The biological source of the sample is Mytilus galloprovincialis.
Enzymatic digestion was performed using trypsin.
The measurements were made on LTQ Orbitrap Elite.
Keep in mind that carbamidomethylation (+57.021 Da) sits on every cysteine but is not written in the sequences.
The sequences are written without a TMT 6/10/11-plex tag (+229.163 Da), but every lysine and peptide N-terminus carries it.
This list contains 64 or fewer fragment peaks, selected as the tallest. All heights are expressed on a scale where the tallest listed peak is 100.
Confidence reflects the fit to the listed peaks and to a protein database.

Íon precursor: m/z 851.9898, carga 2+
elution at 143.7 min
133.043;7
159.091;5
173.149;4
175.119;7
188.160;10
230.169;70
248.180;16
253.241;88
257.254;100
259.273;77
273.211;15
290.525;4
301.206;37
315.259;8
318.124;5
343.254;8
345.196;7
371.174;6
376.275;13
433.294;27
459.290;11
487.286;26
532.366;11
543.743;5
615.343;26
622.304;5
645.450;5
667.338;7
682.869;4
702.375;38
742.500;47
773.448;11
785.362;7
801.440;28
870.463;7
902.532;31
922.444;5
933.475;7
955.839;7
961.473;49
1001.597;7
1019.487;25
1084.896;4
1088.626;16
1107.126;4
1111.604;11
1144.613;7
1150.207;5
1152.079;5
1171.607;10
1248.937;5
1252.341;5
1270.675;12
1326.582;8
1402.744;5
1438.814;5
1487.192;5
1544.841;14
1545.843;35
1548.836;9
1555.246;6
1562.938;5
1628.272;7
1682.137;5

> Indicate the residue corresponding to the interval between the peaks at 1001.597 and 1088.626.
Gap: 87.029 | Match: serine (S) | Residue mass: 87.032

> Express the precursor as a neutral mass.
Multiplying (m/z − 1.00728) by 2 gives a neutral mass of 1701.965 Da.

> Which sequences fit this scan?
{"AWQSVCPLVGK": "secure, 99%"}

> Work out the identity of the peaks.
y1+ at 376.275, y2+ at 433.294, y3+ at 532.366, y4+ at 645.450, y5+ at 742.500, y6+ at 902.532, y7+ at 1001.597, y8+ at 1088.626, b1+ at 301.206, b2+ at 487.286, b3+ at 615.343, b4+ at 702.375, b5+ at 801.440, b6+ at 961.473, b8+ at 1171.607, b9+ at 1270.675, a1+ at 273.211, a2+ at 459.290, a5+ at 773.448, a6+ at 933.475, CPL internal at 371.174, imm. C(cam) at 133.043, imm. W at 159.091, cleaved tag at 230.169

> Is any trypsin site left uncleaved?
No.

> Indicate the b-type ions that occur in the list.
b1, b2, b3, b4, b5, b6, b8 and b9.

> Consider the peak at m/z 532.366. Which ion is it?
What appears at m/z 532.366 is y3+, namely the last 3 residues (VGK), charge 1+.

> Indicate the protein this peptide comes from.
CYRIA/CYRIB Rac1 binding domain-containing protein (MGAL_10B050588, A0A8B6FTK4), residues 80 to 90.